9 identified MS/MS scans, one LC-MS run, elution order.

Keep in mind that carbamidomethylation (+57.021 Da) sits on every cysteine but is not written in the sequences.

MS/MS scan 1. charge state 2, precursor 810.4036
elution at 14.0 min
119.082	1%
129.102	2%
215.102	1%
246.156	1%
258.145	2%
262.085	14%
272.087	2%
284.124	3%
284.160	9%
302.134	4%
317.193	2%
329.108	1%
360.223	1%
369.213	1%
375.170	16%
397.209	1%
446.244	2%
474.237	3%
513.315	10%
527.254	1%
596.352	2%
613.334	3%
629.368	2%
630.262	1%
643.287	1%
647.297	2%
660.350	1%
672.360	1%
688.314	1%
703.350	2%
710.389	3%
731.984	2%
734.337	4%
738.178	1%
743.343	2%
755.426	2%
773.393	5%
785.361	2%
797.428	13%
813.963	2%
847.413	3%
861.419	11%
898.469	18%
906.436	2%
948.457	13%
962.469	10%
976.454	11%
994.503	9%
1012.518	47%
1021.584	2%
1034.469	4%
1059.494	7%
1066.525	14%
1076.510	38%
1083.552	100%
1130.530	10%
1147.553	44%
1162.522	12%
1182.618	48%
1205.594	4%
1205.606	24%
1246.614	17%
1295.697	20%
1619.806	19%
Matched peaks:
* 647.30 = y_5
* 734.34 = y_6
* 847.41 = y_7
* 948.46 = y_8
* 1205.61 = y_10
* 703.35 = y_12^2
* 215.10 = b_2
* 302.13 = b_3
* 672.36 = b_6
* 773.39 = b_7
* 129.10 = y_1-H2O
* 258.15 = y_2-NH3
* 630.26 = y_5-NH3
* 1059.49 = y_9-H2O
* 284.12 = b_3-H2O
* 397.21 = b_4-H2O
* 1619.81 = prec
Assignment: VDSIKETLSNEEQK
Reliability: strong, 90%
Modifications: none
Molecular formula: C67H114N18O28
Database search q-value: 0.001

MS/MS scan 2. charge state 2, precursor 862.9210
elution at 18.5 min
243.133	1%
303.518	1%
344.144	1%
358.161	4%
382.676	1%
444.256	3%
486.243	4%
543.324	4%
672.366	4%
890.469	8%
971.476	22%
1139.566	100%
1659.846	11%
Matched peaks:
* 444.26 = y_4
* 543.32 = y_5
* 672.37 = y_6
* 971.48 = y_9
* 486.24 = y_9^2
* 1139.57 = y_11
* 243.13 = b_2
* 358.16 = b_3
* 344.14 = internal EDV
Assignment: LEDVEPAPSDEVPATR
Reliability: strong, 90%
Modifications: none
Molecular formula: C73H117N19O29
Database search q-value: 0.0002
Protein: PROP1-like PPR domain-containing protein (CHLRE_06g298300v5, A0A2K3DQS0)

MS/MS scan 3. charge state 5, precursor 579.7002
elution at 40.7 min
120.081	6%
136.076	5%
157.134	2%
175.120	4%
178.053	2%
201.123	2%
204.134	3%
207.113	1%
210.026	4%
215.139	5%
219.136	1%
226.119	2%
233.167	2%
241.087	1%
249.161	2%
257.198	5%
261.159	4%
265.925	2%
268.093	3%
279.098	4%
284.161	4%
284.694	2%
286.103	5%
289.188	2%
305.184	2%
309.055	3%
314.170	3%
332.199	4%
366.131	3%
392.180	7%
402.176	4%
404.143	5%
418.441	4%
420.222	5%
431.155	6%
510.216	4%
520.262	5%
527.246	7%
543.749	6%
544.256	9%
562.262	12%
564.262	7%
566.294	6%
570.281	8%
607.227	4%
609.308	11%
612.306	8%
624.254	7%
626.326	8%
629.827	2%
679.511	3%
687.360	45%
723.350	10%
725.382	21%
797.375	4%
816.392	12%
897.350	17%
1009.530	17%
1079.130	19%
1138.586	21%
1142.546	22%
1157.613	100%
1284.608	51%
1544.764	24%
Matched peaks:
* 204.13 = y_2
* 305.18 = y_3
* 562.26 = y_5
* 543.75 = y_10^2
* 1284.61 = y_12
* 1544.76 = y_14
* 1009.53 = b_10
* 1138.59 = b_11
* 544.26 = y_5-H2O
* 201.12 = a_2
* 120.08 = immonium F
Assignment: VEQGVVKPGDEVIFLPTHTTANPCTGK
Reliability: strong, 90%
Modifications: only the fixed ones
Molecular formula: C127H204N34O41S
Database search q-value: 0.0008

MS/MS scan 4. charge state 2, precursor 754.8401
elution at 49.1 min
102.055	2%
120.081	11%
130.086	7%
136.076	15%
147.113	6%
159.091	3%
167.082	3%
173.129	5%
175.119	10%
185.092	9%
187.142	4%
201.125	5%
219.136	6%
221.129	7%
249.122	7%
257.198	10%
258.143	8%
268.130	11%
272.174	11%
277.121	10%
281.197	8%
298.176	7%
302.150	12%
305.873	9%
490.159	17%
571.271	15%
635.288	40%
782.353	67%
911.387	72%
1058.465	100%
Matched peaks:
* 147.11 = y_1
* 635.29 = y_5
* 782.35 = y_6
* 911.39 = y_7
* 1058.47 = y_8
* 130.09 = y_1-NH3
* 258.14 = y_2-H2O
* 185.09 = b_2-H2O
* 221.13 = internal TF-CO
* 249.12 = internal TF
* 277.12 = internal FE
* 102.06 = immonium E
* 120.08 = immonium F
Assignment: TTTFFEFCQAEK
Reliability: strong, 90%
Modifications: only the fixed ones
Molecular formula: C68H97N15O22S
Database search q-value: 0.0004
Protein: ATP-dependent RNA helicase (CHLRE_07g314900v5, A0A2K3DIM4)

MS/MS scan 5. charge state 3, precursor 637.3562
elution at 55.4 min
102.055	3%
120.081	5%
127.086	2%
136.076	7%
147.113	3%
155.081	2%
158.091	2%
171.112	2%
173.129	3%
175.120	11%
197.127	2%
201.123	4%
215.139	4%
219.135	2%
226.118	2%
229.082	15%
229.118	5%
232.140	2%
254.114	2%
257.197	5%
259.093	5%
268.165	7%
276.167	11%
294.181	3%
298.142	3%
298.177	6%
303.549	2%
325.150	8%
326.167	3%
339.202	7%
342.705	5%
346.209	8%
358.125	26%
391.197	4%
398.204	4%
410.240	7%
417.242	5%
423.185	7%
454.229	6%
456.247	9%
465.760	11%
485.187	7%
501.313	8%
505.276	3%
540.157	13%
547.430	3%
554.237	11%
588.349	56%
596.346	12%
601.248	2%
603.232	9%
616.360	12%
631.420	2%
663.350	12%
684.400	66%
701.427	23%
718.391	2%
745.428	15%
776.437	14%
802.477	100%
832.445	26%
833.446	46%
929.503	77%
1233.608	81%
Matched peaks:
* 147.11 = y_1
* 346.21 = y_3
* 417.24 = y_4
* 294.18 = y_6^2
* 342.71 = y_7^2
* 684.40 = b_7
* 505.28 = y_11-NH3^2
* 745.43 = y_16-H2O^2
* 298.18 = b_3-H2O
* 456.25 = b_5-H2O
* 102.06 = immonium E
Assignment: TTLSAPLSLEAAAPAVAAQK
Reliability: strong, 85%
Modifications: none
Molecular formula: C84H144N22O28
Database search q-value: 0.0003
Protein: Uncharacterized protein (CHLRE_16g696000v5, A0A2K3CS95)

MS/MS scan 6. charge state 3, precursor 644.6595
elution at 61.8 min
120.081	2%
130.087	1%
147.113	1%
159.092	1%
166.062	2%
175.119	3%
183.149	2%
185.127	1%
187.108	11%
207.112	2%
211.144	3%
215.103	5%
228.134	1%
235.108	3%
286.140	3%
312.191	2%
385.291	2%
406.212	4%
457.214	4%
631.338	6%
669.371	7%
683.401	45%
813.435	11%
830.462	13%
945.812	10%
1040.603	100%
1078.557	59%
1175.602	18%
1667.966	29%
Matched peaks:
* 147.11 = y_1
* 683.40 = y_5
* 830.46 = y_6
* 1040.60 = y_8
* 215.10 = b_2
* 286.14 = b_3
* 130.09 = y_1-NH3
* 813.44 = y_6-NH3
* 187.11 = a_2
* 183.15 = internal PL-CO
* 207.11 = internal AY-CO
* 211.14 = internal PL
* 235.11 = internal AY
* 120.08 = immonium F
* 159.09 = immonium W
Assignment: DVAYADQEPLFPWRPK
Reliability: strong, 90%
Modifications: none
Molecular formula: C91H130N22O25
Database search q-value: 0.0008
Protein: Uncharacterized protein (CHLRE_03g171100v5, A0A2K3DX26)

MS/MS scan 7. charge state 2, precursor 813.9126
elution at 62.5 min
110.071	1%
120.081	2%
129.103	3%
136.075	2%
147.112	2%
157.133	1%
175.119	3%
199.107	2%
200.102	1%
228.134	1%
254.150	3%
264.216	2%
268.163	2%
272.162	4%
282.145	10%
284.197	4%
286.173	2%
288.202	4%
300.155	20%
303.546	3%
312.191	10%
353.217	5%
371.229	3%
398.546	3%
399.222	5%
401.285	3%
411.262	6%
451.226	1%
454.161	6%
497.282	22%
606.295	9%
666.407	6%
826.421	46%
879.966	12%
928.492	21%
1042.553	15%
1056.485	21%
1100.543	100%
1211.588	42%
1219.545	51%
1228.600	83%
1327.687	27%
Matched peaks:
* 175.12 = y_1
* 288.20 = y_2
* 401.29 = y_3
* 666.41 = y_5
* 928.49 = y_7
* 1100.54 = y_9
* 1228.60 = y_10
* 1327.69 = y_11
* 300.16 = b_3
* 399.22 = b_4
* 1211.59 = y_10-NH3
* 606.30 = y_10-NH3^2
* 282.15 = b_3-H2O
* 272.16 = a_3
* 371.23 = a_4
* 228.13 = internal VQ
* 110.07 = immonium H
* 120.08 = immonium F
Assignment: [Acetyl]-GSLVQGDDFQHILR
Reliability: very strong, 99%
Modifications: acetylation on the N-terminus
Molecular formula: C71H111N21O23
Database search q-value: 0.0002

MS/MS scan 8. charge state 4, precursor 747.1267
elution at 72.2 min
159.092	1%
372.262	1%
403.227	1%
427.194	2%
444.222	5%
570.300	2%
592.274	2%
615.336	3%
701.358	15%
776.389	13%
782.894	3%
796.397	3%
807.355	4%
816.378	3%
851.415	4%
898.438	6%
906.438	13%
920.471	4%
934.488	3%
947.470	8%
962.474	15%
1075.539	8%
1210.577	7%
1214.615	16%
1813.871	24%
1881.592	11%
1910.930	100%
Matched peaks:
* 444.22 = y_4
* 701.36 = y_7
* 816.38 = y_8
* 1813.87 = y_16
* 1910.93 = y_17
* 592.27 = b_5
* 776.39 = b_7
* 962.47 = b_8
* 1075.54 = b_9
* 427.19 = y_4-NH3
* 898.44 = y_16-H2O^2
* 947.47 = y_17-NH3^2
* 570.30 = internal PNTTR
* 159.09 = immonium W
Assignment: KYQGDALWLPNTTRPEWLDGSLPGDR
Reliability: strong, 90%
Modifications: none
Molecular formula: C134H201N37O41
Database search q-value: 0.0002
Protein: Chlorophyll a-b binding protein CP29 (Lhcb4, Q93WD2)

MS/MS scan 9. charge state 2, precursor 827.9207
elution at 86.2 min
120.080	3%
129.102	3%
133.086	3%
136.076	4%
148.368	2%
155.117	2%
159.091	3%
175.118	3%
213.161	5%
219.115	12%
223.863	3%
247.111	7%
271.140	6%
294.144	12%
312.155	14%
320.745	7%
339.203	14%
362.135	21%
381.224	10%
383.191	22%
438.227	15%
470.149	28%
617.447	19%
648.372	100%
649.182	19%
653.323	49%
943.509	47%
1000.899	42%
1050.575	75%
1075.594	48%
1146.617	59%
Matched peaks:
* 438.23 = y_3
* 648.37 = y_5
* 1075.59 = y_9
* 1146.62 = y_10
* 247.11 = b_2
* 362.14 = b_3
* 129.10 = y_1-H2O
* 219.12 = a_2
* 339.20 = internal PIQ
* 120.08 = immonium F
* 136.08 = immonium Y
* 159.09 = immonium W
Assignment: M[Oxidation]VDFAGWALPIQYK
Reliability: strong, 90%
Modifications: oxidation on M1
Molecular formula: C79H115N17O20S
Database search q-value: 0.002
Protein: Aminomethyltransferase (CHLRE_03g193750v5, A0A2K3DYI9)

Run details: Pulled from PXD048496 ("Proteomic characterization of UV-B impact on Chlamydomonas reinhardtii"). The sample is from Chlamydomonas reinhardtii. Experimental condition: material: cells, membrane-enriched pellet; treatment: UV-B; time: 16 h; medium: High Salt Medium. For digestion, trypsin was used. Spectra were acquired on Q Exactive HF.